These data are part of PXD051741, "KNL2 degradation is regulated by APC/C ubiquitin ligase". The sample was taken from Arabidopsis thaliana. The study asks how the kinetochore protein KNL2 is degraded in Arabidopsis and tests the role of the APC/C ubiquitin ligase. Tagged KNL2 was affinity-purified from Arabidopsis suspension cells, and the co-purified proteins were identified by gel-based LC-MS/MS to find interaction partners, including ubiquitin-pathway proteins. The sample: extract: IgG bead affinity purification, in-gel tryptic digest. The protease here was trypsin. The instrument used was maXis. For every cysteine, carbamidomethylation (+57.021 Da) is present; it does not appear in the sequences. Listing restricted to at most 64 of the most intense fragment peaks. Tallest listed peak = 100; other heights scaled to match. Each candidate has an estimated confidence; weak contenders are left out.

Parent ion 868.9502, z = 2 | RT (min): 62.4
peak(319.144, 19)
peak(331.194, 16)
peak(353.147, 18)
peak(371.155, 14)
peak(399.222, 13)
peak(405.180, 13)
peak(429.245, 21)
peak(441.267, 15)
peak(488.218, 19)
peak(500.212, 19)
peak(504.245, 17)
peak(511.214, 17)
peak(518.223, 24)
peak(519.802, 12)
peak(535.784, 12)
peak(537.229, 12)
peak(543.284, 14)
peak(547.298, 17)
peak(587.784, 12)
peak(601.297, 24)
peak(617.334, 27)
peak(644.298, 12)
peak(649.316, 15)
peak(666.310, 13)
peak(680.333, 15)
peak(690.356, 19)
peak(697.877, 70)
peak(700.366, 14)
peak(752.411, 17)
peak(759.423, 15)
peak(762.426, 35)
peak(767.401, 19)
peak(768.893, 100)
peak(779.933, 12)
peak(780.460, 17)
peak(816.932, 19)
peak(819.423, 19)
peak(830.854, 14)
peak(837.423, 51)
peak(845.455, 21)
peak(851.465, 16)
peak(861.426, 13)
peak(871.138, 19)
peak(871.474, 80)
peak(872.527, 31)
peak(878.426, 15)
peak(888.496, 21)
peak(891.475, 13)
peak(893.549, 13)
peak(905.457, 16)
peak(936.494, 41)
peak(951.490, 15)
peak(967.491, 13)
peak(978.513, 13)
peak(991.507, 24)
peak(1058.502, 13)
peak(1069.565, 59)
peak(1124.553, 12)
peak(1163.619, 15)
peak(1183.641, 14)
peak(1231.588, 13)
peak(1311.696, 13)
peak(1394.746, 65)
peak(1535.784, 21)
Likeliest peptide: VTPEFNLVFFNPNAK
P(correct): 0.99
Also possible: n/a
Modified residues: none; Chemical formula: C83H121N19O22; Observed mass: 1735.886 Da
What each peak is: 429.245 -> y4+, 543.284 -> y5+, 690.356 -> y6+, 768.893 -> y13++, 819.423 -> y14++, 837.423 -> y7+, 936.494 -> y8+, 1163.619 -> y10+